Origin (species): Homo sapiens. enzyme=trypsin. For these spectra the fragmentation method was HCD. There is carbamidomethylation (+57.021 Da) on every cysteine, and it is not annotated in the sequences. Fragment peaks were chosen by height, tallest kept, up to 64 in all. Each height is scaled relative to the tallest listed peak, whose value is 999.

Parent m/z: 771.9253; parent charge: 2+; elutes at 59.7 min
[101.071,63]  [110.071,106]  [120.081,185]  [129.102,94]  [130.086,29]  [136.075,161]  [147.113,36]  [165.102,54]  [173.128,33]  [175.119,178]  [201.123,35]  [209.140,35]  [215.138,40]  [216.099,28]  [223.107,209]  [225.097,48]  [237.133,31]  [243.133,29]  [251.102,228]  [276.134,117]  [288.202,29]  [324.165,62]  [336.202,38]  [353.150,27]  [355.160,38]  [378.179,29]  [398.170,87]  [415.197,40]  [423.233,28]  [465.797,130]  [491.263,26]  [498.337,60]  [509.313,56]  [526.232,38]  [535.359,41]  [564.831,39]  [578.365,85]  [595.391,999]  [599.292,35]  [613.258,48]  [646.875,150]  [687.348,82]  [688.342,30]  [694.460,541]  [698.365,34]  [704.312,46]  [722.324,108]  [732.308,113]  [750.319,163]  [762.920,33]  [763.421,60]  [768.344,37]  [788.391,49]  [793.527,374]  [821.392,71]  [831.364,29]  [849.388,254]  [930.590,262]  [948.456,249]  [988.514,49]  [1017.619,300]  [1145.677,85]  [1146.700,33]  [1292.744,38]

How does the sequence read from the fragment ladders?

Precursor (2+) at m/z 771.9253: neutral mass 1541.836 Da.

y series from the C-terminal end, starting value H2O + H+ (19.018):
y1 175.119: +156.101 = R
y2 288.202: +113.083 = L/I
y4 498.337: +210.135 = a gap consistent with L/I + P
y5 595.391: +97.054 = P
y6 694.460: +99.069 = V
y7 793.527: +99.067 = V
y8 930.590: +137.063 = H
y9 1017.619: +87.029 = S
y10 1145.677: +128.058 = Q
y11 1292.744: +147.067 = F
The last y ion falls 250.10 short of MH+, which corresponds to a gap consistent with S + Y

The b series goes from the N-terminus, and its starting value is a proton (1.007):
b2 251.102: +250.095 = a gap consistent with S + Y
b3 398.170: +147.068 = F
b4 526.232: +128.062 = Q
b5 613.258: +87.026 = S
b6 750.319: +137.061 = H
b7 849.388: +99.069 = V
b8 948.456: +99.068 = V

The steps fix [250.095 Da]FQSHVVP[210.135 Da]LR, where a mass stands for residues that they leave open. Any L could be I.

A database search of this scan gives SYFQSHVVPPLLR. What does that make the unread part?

250.095 = SY (calculated 250.095)
210.135 = PL (calculated 210.137)
The peptide's calculated mass is 1541.835 Da.

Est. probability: 99%
Peak labels:
immonium Q	101.071
immonium H	110.071
immonium F	120.081
immonium Y	136.075
y1	175.119
int(HV-CO)	209.140
int(QS)	216.099
a2	223.107
int(SH)	225.097
int(HV)	237.133
b2	251.102
int(FQ)	276.134
y2	288.202
int(SHV)	324.165
int(HVV)	336.202
b3	398.170
int(SHVV)	423.233
y8++	465.797
y4	498.337
y9++	509.313
b4	526.232
y10-NH3++	564.831
y5-NH3	578.365
y5	595.391
b5	613.258
y11++	646.875
y6	694.460
a6	722.324
b6-H2O	732.308
b6	750.319
precursor-H2O++	762.920
precursor-H2O++ M+1	763.421
y7	793.527
a7	821.392
b7	849.388
y8	930.590
b8	948.456
y9	1017.619
y10	1145.677
y11	1292.744